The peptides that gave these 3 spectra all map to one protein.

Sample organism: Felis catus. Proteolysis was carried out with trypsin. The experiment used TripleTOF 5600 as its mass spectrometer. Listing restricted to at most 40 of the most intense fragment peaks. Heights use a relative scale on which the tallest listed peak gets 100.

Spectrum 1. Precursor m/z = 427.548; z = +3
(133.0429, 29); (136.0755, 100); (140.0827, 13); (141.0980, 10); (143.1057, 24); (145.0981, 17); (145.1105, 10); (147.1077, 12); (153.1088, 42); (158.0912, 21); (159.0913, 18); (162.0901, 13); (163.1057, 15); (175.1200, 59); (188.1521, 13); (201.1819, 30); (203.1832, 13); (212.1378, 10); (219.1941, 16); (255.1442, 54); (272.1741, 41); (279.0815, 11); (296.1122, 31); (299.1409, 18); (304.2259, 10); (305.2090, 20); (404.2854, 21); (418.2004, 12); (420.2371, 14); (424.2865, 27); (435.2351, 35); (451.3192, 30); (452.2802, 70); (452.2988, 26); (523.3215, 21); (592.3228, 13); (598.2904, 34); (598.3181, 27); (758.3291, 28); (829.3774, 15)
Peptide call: (+304.21)-FAC(+57.02)YYPR
Posterior probability: 99%
Interpreted peaks:
(133.0429, 29) <Imm-C(cam)>; (136.0755, 100) <Imm-Y>; (140.0827, 13) <?>; (141.0980, 10) <?>; (143.1057, 24) <?>; (145.0981, 17) <?>; (145.1105, 10) <?>; (147.1077, 12) <?>; (153.1088, 42) <?>; (158.0912, 21) <y1-NH3>; (159.0913, 18) <?>; (162.0901, 13) <?>; (163.1057, 15) <?>; (175.1200, 59) <y1>; (188.1521, 13) <?>; (201.1819, 30) <?>; (203.1832, 13) <?>; (212.1378, 10) <?>; (219.1941, 16) <?>; (255.1442, 54) <y2-NH3>; (272.1741, 41) <y2>; (279.0815, 11) <?>; (296.1122, 31) <?>; (299.1409, 18) <?>; (304.2259, 10) <?>; (305.2090, 20) <?>; (404.2854, 21) <?>; (418.2004, 12) <y3-NH3>; (420.2371, 14) <?>; (424.2865, 27) <a1>; (435.2351, 35) <y3>; (451.3192, 30) <?>; (452.2802, 70) <b1>; (452.2988, 26) <?>; (523.3215, 21) <b2>; (592.3228, 13) <?>; (598.2904, 34) <y4>; (598.3181, 27) <?>; (758.3291, 28) <y5>; (829.3774, 15) <y6>

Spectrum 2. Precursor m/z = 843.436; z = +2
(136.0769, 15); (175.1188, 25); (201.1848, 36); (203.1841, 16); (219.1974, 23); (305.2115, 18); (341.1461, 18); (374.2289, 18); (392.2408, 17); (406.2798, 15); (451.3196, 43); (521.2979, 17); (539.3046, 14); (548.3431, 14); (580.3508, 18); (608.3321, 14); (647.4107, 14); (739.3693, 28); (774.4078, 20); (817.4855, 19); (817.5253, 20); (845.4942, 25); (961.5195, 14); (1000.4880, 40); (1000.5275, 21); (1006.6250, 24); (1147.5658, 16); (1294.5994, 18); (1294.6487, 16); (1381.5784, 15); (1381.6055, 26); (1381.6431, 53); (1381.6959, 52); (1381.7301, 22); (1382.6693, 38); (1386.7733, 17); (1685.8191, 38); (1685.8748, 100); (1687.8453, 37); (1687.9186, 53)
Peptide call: (+304.21)-SFFPENWLWR
Posterior probability: 99%
Interpreted peaks:
(136.0769, 15) <?>; (175.1188, 25) <y1>; (201.1848, 36) <?>; (203.1841, 16) <?>; (219.1974, 23) <?>; (305.2115, 18) <cleaved tag>; (341.1461, 18) <?>; (374.2289, 18) <?>; (392.2408, 17) <b1>; (406.2798, 15) <?>; (451.3196, 43) <?>; (521.2979, 17) <b2-H2O>; (539.3046, 14) <b2>; (548.3431, 14) <?>; (580.3508, 18) <?>; (608.3321, 14) <?>; (647.4107, 14) <?>; (739.3693, 28) <?>; (774.4078, 20) <y5>; (817.4855, 19) <?>; (817.5253, 20) <?>; (845.4942, 25) <?>; (961.5195, 14) <?>; (1000.4880, 40) <y7>; (1000.5275, 21) <?>; (1006.6250, 24) <?>; (1147.5658, 16) <y8>; (1294.5994, 18) <?>; (1294.6487, 16) <y9>; (1381.5784, 15) <?>; (1381.6055, 26) <?>; (1381.6431, 53) <?>; (1381.6959, 52) <?>; (1381.7301, 22) <?>; (1382.6693, 38) <?>; (1386.7733, 17) <?>; (1685.8191, 38) <?>; (1685.8748, 100) <precursor>; (1687.8453, 37) <?>; (1687.9186, 53) <?>

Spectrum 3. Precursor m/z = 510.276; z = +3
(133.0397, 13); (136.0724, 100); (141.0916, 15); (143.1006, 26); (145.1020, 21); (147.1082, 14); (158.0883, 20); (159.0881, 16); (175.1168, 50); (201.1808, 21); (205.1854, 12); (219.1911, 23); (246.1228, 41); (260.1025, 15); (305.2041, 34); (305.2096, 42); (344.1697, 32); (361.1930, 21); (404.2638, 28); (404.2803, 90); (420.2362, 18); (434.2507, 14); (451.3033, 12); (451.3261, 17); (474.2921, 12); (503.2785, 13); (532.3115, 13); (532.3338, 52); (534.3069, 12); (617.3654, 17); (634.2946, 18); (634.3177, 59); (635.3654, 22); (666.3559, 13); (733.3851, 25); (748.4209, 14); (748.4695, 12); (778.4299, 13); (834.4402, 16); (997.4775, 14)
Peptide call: (+304.21)-VQYTVC(+57.02)IWR
Posterior probability: 99%
Interpreted peaks:
(133.0397, 13) <?>; (136.0724, 100) <Imm-Y>; (141.0916, 15) <?>; (143.1006, 26) <?>; (145.1020, 21) <?>; (147.1082, 14) <?>; (158.0883, 20) <y1-NH3>; (159.0881, 16) <Imm-W>; (175.1168, 50) <y1>; (201.1808, 21) <?>; (205.1854, 12) <?>; (219.1911, 23) <?>; (246.1228, 41) <?>; (260.1025, 15) <?>; (305.2041, 34) <?>; (305.2096, 42) <cleaved tag>; (344.1697, 32) <y2-NH3>; (361.1930, 21) <y2>; (404.2638, 28) <?>; (404.2803, 90) <b1>; (420.2362, 18) <?>; (434.2507, 14) <?>; (451.3033, 12) <?>; (451.3261, 17) <?>; (474.2921, 12) <?>; (503.2785, 13) <?>; (532.3115, 13) <?>; (532.3338, 52) <b2>; (534.3069, 12) <?>; (617.3654, 17) <?>; (634.2946, 18) <?>; (634.3177, 59) <y4>; (635.3654, 22) <?>; (666.3559, 13) <?>; (733.3851, 25) <y5>; (748.4209, 14) <?>; (748.4695, 12) <?>; (778.4299, 13) <b4-H2O>; (834.4402, 16) <y6>; (997.4775, 14) <y7>

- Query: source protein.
  C4a anaphylatoxin (A0ABI7YU38).